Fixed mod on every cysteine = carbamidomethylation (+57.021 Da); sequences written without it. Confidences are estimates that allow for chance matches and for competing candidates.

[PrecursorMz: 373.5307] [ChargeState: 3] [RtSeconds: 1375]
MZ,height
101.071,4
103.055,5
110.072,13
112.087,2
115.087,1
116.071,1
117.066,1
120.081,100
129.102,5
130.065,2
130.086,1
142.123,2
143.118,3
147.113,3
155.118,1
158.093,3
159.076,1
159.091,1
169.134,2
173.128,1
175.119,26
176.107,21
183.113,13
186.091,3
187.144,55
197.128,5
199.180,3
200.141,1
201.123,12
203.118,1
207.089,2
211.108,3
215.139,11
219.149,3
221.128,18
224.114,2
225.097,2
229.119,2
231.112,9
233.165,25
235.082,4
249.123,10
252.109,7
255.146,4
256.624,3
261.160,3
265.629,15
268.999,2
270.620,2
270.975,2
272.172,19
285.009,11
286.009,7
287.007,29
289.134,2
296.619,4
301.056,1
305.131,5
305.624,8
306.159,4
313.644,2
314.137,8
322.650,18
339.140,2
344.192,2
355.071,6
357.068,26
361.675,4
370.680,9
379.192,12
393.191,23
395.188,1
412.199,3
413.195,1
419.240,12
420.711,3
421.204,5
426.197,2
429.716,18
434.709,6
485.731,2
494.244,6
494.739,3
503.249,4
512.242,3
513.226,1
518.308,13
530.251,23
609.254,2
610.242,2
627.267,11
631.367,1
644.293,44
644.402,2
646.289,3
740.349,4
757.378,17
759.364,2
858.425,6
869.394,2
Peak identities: 110.07 [imm(H)]; 112.09 [imm(R-NH3)]; 120.08 [imm(F)]; 158.09 [y1-NH3]; 175.12 [y1]; 187.14 [internal TL-CO]; 197.13 [internal TL-H2O]; 207.09 [internal HS-H2O]; 215.14 [internal TL]; 221.13 [internal FT-CO]; 224.11 [internal NH-CO]; 225.10 [internal HS]; 231.11 [internal FT-H2O]; 233.17 [a2]; 249.12 [internal FT]; 252.11 [internal NH]; 256.62 [y4-H2O++]; 261.16 [b2]; 265.63 [y4++]; 289.13 [y2-NH3]; 306.16 [y2]; 313.64 [y5-H2O++]; 314.14 [y5-NH3++]; 322.65 [y5++]; 339.14 [internal NHS]; 370.68 [y6-NH3++]; 379.19 [y6++]; 393.19 [y3]; 420.71 [y7-H2O++]; 421.20 [y7-NH3++]; 429.72 [y7++]; 494.24 [y8-H2O++]; 494.74 [y8-NH3++]; 503.25 [y8++]; 512.24 [y4-H2O]; 513.23 [y4-NH3]; 530.25 [y4]; 627.27 [y5-NH3]; 644.29 [y5]; 740.35 [y6-NH3]; 757.38 [y6]; 858.43 [y7]
Sequence: IFTLNHSMR (prob. 99%)
PTMs: none | Formula: C49H79N15O13S | Calculated mass: 1117.5702 Da | Share of listed intensity explained: 65% | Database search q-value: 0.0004 | Species: Salmo salar

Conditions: The sample under study is from Salmo salar. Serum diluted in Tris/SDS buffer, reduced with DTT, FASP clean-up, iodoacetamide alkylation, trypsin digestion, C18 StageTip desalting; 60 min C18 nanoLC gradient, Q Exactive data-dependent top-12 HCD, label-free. Recorded for this sample: material: blood serum. Proteins were cut into peptides with trypsin. Instrument: Q Exactive, HCD.